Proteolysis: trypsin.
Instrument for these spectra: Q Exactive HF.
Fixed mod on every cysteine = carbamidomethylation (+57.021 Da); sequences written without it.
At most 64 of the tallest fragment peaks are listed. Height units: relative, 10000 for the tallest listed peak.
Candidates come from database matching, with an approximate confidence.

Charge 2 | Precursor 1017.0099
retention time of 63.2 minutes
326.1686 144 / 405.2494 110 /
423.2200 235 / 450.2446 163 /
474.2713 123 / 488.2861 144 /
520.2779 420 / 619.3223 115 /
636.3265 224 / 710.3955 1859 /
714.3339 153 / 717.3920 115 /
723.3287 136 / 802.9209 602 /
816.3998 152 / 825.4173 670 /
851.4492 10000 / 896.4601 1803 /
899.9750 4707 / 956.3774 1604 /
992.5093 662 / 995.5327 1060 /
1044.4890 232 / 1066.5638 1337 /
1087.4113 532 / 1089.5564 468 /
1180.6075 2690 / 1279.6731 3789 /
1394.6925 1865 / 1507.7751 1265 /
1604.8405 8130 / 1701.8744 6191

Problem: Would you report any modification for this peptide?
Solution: Yes. Modification list: oxidation on M1.

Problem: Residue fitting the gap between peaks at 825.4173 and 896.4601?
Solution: The two peaks differ by 71.0428; this matches alanine (A), residue mass 71.0371.

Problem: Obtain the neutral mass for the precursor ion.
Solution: 2032.005 Da, from (m/z − 1.00728) × 2.

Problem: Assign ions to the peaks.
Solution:
int(PLD)	326.1686
int(PPPL)	405.2494
int(PPLD)	423.2200
y(3)	450.2446
int(PPPLD)	520.2779
y(5)	710.3955
y(14)(2+)	802.9209
y(6)	825.4173
y(15)(2+)	851.4492
y(7)	896.4601
y(16)(2+)	899.9750
y(8)	995.5327
y(9)	1066.5638
y(10)	1180.6075
y(11)	1279.6731
y(12)	1394.6925
y(13)	1507.7751
y(14)	1604.8405
y(15)	1701.8744

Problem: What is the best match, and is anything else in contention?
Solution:
  M(+15.99)SPPPLDVNAVADLFFQR (0.99)

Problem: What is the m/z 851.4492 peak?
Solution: m/z 851.4492 is due to y(15)(2+), that is, the last 15 residues (PPLDVNAVADLFFQR), charge 2+.

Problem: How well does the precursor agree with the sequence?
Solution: A theoretical m/z of 1017.0117 puts the error at -1.7 ppm.

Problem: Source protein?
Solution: Clathrin heavy chain (PPAR00522_LOCUS12783, A0A7S0V4E8, Polytomella parva), residues 545 to 562.

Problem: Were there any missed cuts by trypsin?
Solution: No, none.